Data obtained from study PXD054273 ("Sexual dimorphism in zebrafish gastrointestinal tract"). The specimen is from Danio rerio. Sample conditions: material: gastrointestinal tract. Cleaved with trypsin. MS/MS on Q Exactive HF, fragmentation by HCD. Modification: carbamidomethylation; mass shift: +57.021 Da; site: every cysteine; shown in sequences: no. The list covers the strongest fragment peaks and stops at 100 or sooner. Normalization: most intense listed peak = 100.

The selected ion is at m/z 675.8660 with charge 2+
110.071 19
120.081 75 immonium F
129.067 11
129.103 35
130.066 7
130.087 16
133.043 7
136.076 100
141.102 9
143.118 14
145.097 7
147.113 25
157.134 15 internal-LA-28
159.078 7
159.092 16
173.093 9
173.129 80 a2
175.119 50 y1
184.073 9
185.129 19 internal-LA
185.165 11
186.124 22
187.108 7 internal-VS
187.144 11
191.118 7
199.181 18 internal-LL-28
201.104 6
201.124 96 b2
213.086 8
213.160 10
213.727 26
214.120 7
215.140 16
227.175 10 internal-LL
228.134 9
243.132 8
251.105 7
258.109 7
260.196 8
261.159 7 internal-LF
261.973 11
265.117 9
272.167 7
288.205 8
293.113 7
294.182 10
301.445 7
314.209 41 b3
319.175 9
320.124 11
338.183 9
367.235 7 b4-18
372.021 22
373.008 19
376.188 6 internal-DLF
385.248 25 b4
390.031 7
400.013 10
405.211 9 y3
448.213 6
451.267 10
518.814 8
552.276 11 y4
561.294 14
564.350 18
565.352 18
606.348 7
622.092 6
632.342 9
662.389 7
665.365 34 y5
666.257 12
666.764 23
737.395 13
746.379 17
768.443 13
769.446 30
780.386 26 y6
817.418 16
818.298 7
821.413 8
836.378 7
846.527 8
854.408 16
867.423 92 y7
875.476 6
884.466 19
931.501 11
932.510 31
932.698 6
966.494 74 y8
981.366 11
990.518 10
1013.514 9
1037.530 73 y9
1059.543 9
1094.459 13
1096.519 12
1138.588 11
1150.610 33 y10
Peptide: SLLAVSDLFTER
Confidence: 99%
Modified residues: none
Formula: C60H99N15O20
Calculated mass: 1349.7191 Da
Precursor error: -1.2 ppm
Cleavages seen: 9 of 11
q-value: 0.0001
Source protein: Huntingtin (htt, A0A8M3AIT6)
Position in protein: 2739-2750
Protein's organism: Danio rerio